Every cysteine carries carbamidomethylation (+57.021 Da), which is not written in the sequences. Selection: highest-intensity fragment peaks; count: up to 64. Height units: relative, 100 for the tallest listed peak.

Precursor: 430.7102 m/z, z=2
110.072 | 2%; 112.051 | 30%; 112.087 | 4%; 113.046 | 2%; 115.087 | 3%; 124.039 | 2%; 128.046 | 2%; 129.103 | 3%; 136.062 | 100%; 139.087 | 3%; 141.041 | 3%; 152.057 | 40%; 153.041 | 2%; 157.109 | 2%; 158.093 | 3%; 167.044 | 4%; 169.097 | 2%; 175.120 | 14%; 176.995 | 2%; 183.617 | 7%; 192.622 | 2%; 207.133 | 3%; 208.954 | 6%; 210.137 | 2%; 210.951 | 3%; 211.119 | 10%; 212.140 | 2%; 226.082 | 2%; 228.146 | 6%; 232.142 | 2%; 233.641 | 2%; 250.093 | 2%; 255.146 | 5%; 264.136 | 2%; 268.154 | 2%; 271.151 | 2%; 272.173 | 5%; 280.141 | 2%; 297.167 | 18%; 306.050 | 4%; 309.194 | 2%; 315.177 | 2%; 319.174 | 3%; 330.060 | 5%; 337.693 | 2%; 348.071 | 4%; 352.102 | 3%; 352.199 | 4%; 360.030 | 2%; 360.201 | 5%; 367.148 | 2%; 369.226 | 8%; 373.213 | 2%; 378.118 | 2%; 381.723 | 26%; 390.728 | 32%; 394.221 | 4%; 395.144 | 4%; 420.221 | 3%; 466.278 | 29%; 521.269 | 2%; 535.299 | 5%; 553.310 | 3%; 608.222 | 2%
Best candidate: ARS[Phospho]PPPR (0.99)
Elemental formula: C33H58N13O12P; Theoretical neutral mass: 859.4066 Da; Mass error: -0.8 ppm; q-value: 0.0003; Taxon: Neurospora crassa; Order not shown by the fragments: A1-R2
Ions assigned:
y1 +R 175.120
y2 +P 272.173
y3 +P 369.226
y4 +P 466.278
y4++ 233.641
b2 +AR 228.146
b3 +S[Phospho] 395.144
y1-H2O 157.109
y1-NH3 158.093
y2-NH3 255.146
y3-NH3 352.199
y5-H3PO4 535.299
y5-H3PO4++ 268.154
b2-H2O 210.137
b2-NH3 211.119
b3-H3PO4 297.167
b3-NH3 378.118
b4-H3PO4 394.221
a3 367.148
prec-H3PO4++ 381.723
imm R-NH3 112.087

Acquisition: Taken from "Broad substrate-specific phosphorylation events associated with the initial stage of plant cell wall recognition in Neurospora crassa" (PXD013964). The biological source of the sample is Neurospora crassa. Sample details: strain: FGSC 2489; genotype: wild type; medium: Vogel's salts, pre-grown on 2% sucrose; treatment: D-xylose; dose: 2 mM; time: 2 minute; extract: IMAC phosphopeptide enrichment. Proteolysis was carried out with trypsin. Acquisition instrument: Q Exactive.